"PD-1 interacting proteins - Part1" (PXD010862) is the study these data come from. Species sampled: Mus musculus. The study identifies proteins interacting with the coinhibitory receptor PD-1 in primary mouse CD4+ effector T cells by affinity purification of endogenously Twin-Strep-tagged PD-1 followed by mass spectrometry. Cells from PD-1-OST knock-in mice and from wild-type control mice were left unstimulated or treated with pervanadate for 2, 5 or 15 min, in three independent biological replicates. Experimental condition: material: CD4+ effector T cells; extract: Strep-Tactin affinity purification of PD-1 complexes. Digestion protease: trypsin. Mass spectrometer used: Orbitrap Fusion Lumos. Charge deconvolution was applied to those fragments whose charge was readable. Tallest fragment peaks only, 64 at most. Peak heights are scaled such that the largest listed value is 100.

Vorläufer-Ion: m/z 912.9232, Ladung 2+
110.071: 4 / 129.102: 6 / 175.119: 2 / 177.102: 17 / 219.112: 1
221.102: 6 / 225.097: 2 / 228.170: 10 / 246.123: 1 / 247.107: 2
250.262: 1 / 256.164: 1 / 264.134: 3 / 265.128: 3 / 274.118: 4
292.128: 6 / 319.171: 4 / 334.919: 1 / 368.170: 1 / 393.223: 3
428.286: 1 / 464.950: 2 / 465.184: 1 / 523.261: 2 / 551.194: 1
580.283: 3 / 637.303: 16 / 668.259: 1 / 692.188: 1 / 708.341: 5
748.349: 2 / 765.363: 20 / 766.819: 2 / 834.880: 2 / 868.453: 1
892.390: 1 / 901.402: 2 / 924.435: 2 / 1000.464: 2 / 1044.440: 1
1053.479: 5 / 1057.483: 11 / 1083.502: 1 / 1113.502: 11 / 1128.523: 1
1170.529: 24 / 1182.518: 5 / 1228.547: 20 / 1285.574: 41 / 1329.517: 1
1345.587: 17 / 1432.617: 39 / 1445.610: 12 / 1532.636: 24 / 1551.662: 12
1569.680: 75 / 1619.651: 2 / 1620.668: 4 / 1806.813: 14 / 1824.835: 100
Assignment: (+57.02)-VVHSYEELEENYTR (70%)
Precursor neutral mass: 1823.832 Da
Fragment ions:
110.07 → Imm-H
129.10 → a1
175.12 → y1
228.17 → a2
256.16 → b2
393.22 → b3
766.82 → b12-NH3++
834.88 → y13++
901.40 → b7
924.44 → y7
1053.48 → y8
1182.52 → y9
1345.59 → y10
1432.62 → y11
1532.64 → b12-NH3
1551.66 → y12-H2O
1569.68 → y12
1824.84 → precursor